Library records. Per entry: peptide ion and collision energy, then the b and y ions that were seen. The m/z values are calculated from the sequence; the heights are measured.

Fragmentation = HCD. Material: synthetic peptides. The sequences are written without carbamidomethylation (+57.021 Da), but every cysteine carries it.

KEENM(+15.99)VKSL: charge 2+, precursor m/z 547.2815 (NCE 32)
132.102	167	y1
219.134	690	y2
258.145	71	b2
324.637	143	b5++
347.229	500	y3
387.187	95	b3
438.218	24	b7++
446.297	119	y4
481.734	547	b8++
501.230	119	b4
593.333	71	y5
648.266	214	b5
707.376	71	y6
747.334	999	b6
836.418	214	y7
875.429	405	b7
962.461	48	b8
965.461	333	y8

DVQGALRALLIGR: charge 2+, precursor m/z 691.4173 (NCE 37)
175.119	290	y1
215.103	90	b2
232.140	140	y2
343.161	60	b3
345.224	90	y3
370.706	20	b7++
399.769	10	y7++
400.183	80	b4
406.225	20	b8++
456.311	20	y8++
458.309	100	y4
471.220	50	b5
491.830	20	y9++
520.340	60	y10++
571.393	90	y5
575.851	70	b11++
584.370	80	y11++
633.904	999	y12++
642.430	260	y6
740.405	50	b7
798.531	10	y7
811.442	50	b8
924.526	110	b9
1037.610	180	b10
1039.673	10	y10
1150.694	170	b11
1207.716	90	b12

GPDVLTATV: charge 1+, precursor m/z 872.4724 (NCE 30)
155.081	100	b2
219.134	150	y2
270.108	999	b3
369.177	999	b4
482.261	729	b5
504.303	130	y5
583.309	440	b6
654.346	440	b7
755.393	240	b8

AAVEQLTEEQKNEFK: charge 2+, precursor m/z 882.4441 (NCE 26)
143.081	80	b2
147.113	170	y1
242.150	370	b3
294.181	490	y2
371.193	310	b4
423.224	100	y3
499.251	310	b5
537.267	280	y4
576.780	10	y9++
612.335	310	b6
614.314	30	b11++
633.322	40	y10++
665.362	210	y5
671.336	40	b12++
697.352	340	y11++
713.383	110	b7
735.857	170	b13++
761.873	689	y12++
793.420	230	y6
809.391	40	b14++
811.407	579	y13++
842.425	70	b8
846.926	140	y14++
922.463	350	y7
971.468	100	b9
1051.505	360	y8
1099.527	80	b10
1152.553	999	y9
1227.622	50	b11
1265.637	519	y10
1341.664	60	b12
1393.696	250	y11
1470.707	280	b13
1522.738	190	y12
1617.776	110	b14
1621.807	20	y13

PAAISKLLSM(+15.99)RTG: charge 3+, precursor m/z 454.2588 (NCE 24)
169.097	280	b2
177.087	20	y2
240.134	110	b3
284.676	20	b6++
340.673	40	y6++
341.218	110	b7++
353.218	60	b4
397.215	50	y7++
397.760	70	b8++
440.250	50	b5
461.263	40	y8++
480.223	40	y4
504.779	190	y9++
561.321	180	y10++
567.255	280	y5
568.345	60	b6
592.845	10	b11++
596.840	999	y11++
632.358	899	y12++
680.340	210	y6
681.429	20	b7
793.424	90	y7
1008.551	20	y9

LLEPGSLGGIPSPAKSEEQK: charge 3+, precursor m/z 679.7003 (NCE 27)
147.113	40	y1
227.175	240	b2
275.171	10	y2
356.218	80	b3
458.740	30	y8++
550.783	130	y10++
635.836	40	y12++
664.346	290	y13++
720.888	70	y14++
764.404	60	y15++
792.915	60	y16++
841.441	999	y17++
905.963	150	y18++
916.473	40	y8
1100.558	200	y10
1270.664	20	y12
1327.685	10	y13

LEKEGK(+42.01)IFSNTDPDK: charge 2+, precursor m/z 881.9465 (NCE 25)
147.113	40	y1
359.193	999	y3
474.219	50	y4
500.271	260	b4
689.310	80	y6
727.398	180	b6
760.883	939	y13++
776.342	230	y7
808.894	160	b14++
825.404	130	y14++
840.483	240	b7
923.411	430	y8
987.551	150	b8
1036.495	280	y9
1206.600	80	y10
1263.622	360	y11
1289.674	60	b11
1392.664	240	y12
1404.701	759	b12